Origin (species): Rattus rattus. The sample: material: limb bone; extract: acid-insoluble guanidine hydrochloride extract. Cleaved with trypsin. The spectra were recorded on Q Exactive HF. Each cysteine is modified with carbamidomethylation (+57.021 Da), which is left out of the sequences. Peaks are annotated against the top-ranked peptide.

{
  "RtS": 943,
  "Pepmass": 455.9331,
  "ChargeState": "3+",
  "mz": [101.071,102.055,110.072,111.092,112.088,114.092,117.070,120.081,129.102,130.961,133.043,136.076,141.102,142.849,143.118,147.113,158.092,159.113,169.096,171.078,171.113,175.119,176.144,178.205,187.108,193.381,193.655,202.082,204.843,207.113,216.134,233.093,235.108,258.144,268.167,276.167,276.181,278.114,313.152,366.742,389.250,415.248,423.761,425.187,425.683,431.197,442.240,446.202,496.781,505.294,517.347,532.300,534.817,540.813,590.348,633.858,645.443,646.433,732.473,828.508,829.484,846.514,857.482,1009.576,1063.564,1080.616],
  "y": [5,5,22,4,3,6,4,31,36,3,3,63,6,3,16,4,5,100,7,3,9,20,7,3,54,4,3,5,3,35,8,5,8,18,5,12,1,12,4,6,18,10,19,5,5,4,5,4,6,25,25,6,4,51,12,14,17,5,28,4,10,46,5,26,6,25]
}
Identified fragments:
* 175.119 = y1+
* 276.167 = y2+
* 389.250 = y3+
* 517.347 = y4+
* 645.443 = y5+
* 732.473 = y6+
* 366.742 = y6++
* 846.514 = y7+
* 423.761 = y7++
* 1009.576 = y8+
* 505.294 = y8++
* 1080.616 = y9+
* 540.813 = y9++
* 590.348 = y10++
* 633.858 = y11++
* 187.108 = b2+
* 158.092 = y1-NH3+
* 828.508 = y7-H2O+
* 829.484 = y7-NH3+
* 415.248 = y7-NH3++
* 496.781 = y8-NH3++
* 532.300 = y9-NH3++
* 169.096 = b2-H2O+
* 268.167 = b3-H2O+
* 159.113 = a2+
* 143.118 = internal VA-CO
* 171.113 = internal VA
* 202.082 = internal NS
* 207.113 = internal AY-CO
* 216.134 = internal SK
* 235.108 = internal AY
* 258.144 = internal SVA
* 278.114 = internal YN
* 112.088 = immonium R-NH3
* 136.076 = immonium Y
Interpretation: VSVAYNSKKITR, probability 99%
Modified residues: none; Elemental formula: C60H104N18O18; Calculated mass: 1364.7776 Da; Share of listed intensity explained: 78%; Bond coverage: 11 of 11; From protein: Coagulation factor IX (F9, P16296); Residues: 174-185; Residues whose order the peaks leave open: none